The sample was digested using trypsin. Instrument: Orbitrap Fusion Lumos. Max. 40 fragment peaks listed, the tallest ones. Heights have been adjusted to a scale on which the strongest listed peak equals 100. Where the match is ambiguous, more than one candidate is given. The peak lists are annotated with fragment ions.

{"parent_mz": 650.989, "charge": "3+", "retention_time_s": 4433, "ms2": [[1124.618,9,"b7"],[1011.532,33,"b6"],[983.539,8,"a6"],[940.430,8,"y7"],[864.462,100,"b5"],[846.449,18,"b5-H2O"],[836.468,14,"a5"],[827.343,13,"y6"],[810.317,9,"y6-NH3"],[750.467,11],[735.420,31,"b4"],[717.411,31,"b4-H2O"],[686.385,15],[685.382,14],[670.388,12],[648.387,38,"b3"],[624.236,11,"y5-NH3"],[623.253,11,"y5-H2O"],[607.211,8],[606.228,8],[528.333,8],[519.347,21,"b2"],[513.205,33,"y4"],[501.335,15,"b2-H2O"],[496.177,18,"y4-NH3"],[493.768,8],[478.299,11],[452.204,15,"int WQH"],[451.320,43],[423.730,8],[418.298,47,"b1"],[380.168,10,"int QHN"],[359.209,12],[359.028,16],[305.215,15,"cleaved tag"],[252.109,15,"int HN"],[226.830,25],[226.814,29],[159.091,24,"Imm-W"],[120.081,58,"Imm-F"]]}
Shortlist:
1. [TMTpro]-ITESEFLWQHNQD	99%
Intensity explained: 73%; Observed mass: 1949.945 Da; Peptide ends: one end was not made by the enzyme